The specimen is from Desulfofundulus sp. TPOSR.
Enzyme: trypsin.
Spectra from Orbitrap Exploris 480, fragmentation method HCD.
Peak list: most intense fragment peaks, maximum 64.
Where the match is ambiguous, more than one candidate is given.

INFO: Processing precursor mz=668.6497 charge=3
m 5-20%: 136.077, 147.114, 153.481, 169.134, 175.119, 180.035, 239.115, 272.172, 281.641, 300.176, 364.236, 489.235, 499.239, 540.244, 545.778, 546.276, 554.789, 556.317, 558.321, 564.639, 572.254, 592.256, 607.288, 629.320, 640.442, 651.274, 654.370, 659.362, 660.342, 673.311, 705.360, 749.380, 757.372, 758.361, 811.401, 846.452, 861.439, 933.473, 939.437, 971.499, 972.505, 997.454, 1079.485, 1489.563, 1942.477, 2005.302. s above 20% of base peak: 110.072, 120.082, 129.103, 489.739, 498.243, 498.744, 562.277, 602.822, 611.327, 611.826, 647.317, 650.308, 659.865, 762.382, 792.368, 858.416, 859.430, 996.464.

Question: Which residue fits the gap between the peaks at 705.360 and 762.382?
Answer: The residue matching the gap of 57.022 is glycine (G), residue mass 57.021.

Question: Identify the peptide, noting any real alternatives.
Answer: KGNEYLGVM[+15.9949]GFTEHSYR
Reliability: 0.99

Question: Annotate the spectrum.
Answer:
- y1, 175.119
- y4, 562.277
- y4++, 281.641
- y6, 792.368
- y7, 939.437
- y8, 996.464
- y9++, 572.254
- b6, 705.360
- b7, 762.382
- b8, 861.439
- y5-H2O, 673.311
- a3, 272.172
- parent-CH4SO+++, 647.317
- immonium H, 110.072
- immonium F, 120.082
- immonium Y, 136.077

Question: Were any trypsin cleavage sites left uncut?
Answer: 1 in total, after K1.

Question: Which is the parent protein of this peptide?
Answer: HD domain-containing protein (GFC01_15795, A0A6N7IU95, Desulfofundulus thermobenzoicus), residues 19 to 35 (shared; other genes: 1).

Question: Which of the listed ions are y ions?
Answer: y1, y4, y6, y7, y8 and y9.

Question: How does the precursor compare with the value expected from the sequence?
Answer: Since the calculated m/z is 668.6475, the error works out to +3.3 ppm.